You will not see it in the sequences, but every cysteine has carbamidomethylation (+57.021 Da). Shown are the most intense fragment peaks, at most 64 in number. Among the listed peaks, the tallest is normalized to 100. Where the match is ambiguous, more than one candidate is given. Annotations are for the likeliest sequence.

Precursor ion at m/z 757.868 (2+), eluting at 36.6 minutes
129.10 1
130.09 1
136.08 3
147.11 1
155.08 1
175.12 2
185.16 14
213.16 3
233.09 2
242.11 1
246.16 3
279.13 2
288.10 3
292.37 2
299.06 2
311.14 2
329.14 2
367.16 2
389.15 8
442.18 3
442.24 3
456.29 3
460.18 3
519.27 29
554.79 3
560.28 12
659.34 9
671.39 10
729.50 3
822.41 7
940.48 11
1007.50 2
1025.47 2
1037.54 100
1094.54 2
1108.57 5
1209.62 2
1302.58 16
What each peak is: y1 +R (175.12) | y2 +A (246.16) | y4 +PL (456.29) | y6 +SQ (671.39) | y8++ +PD (442.24) | y9 +G (940.48) | y10 +P (1037.54) | y10++ (519.27) | y11 +A (1108.57) | y11++ (554.79) | y12 +T (1209.62) | b3-H2O (288.10) | b4-H2O (389.15) | b5-H2O (460.18) | int(PG) (155.08) | int(MT) (233.09) | int(PGPD) (367.16)
Best match: SSMTAPGPDSQPLAR
How sure: secure
Modifications: none | Molecular formula: C62H103N19O23S | Monoisotopic mass: 1513.7195 Da | Bond coverage: 9 of 14 | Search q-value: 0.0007 | Neutral mass: 1513.721 Da | Order not shown by the fragments: S1-M3, P8-D9, S10-Q11, P12-L13

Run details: The digest was prepared with trypsin. Run on Q Exactive, fragmented with HCD.